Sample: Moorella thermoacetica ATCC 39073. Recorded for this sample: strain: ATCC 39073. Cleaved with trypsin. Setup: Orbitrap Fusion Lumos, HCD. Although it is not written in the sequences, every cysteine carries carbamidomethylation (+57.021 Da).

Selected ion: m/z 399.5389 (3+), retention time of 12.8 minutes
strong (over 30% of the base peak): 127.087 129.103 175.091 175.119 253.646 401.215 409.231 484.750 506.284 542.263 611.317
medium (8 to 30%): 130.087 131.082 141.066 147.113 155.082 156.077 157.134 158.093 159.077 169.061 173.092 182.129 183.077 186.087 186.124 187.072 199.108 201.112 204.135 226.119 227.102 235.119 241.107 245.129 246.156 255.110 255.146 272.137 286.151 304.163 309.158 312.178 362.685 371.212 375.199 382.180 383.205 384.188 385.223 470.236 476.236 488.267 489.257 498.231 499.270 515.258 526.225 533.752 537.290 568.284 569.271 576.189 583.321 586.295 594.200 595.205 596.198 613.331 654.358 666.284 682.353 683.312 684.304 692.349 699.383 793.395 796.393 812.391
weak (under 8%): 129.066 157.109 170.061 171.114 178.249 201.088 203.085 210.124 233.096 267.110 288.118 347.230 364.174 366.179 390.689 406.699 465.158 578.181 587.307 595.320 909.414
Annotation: y1 +R at 175.119, y2 +E at 304.163, y3 +P at 401.215, y3^2 at 201.112, y4 +N at 515.258, y5 +A at 586.295, y7 +PE at 812.391, y7^2 at 406.699, y8^2 +R at 484.750, y9^2 +D at 542.263, b3 +IDR at 385.223, b5 +PE at 611.317, b6 +A at 682.353, b7 +N at 796.393, y1-H2O at 157.109, y1-NH3 at 158.093, y2-H2O at 286.151, y3-H2O at 383.205, y3-NH3 at 384.188, y4-NH3 at 498.231, y5-H2O at 568.284, y5-NH3 at 569.271, y8-NH3^2 at 476.236, y9-NH3^2 at 533.752, a5 at 583.321, a6 at 654.358
Proposed sequence: IDRPEANPER (prob. 0.99)
Elemental formula: C49H81N17O18
Backbone bonds with an ion: 8 of 9
Looks chimeric with: EAAMTGEPPHR [z=3] - b2 at 201.088, y2 at 312.178, y3 at 409.231, y4 at 506.284, y6 at 692.349, y7 at 793.395